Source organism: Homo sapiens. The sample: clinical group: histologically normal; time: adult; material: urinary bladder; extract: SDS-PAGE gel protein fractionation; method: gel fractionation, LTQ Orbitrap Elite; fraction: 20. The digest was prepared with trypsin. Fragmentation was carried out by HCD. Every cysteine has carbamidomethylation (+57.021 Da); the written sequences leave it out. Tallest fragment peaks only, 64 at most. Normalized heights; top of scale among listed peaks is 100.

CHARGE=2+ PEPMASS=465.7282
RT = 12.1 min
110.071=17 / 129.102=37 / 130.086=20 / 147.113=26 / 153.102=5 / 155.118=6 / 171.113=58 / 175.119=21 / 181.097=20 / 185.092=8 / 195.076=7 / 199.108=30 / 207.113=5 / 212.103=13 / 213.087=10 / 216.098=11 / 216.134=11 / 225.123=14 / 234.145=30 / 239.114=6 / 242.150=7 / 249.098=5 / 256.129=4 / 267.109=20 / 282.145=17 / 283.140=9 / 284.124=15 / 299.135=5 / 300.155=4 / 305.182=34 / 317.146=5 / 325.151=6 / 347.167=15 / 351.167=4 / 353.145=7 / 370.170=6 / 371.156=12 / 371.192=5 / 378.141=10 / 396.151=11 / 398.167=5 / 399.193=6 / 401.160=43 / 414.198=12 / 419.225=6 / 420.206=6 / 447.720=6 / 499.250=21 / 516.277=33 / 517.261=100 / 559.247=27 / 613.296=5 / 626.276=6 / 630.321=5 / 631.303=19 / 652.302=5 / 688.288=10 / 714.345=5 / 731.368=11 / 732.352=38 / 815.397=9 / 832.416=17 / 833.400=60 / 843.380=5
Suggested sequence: PTTNPN[Deamidated]ASK
Probability correct: 0.95
Could also be: PTTN[Deamidated]PNASK (prob. 0.05)
Too few site-determining ions to place the modification firmly.
Modified residues: deamidation on N6 | Precursor mass error: -3.8 ppm | Explained intensity: 64% | Backbone bonds with an ion: 8 of 8 | From protein: Cysteine and glycine-rich protein 1 (CSRP1, P21291) | Protein's organism: Homo sapiens
Explained peaks (best match): y1-H2O (129.102); y1-NH3 (130.086); y1 (147.113); a2 (171.113); b2-H2O (181.097); internal-PN[Deamidated]-CO (185.092); b2 (199.108); internal-NP (212.103); internal-PN[Deamidated] (213.087); internal-TN (216.098); y2-H2O (216.134); y2 (234.145); b3-H2O (282.145); internal-PN[Deamidated]A (284.124); internal-TTN-H2O (299.135); b3 (300.155); y3 (305.182); internal-TTN (317.146); internal-PN[Deamidated]AS (371.156); internal-NPN[Deamidated]A (398.167); b4 (414.198); y4 (420.206); y5-H2O (499.250); y5 (517.261); y6-H2O (613.296); b6 (626.276); y6 (631.303); y7-H2O (714.345); y7 (732.352); y8-H2O (815.397); y8 (833.400)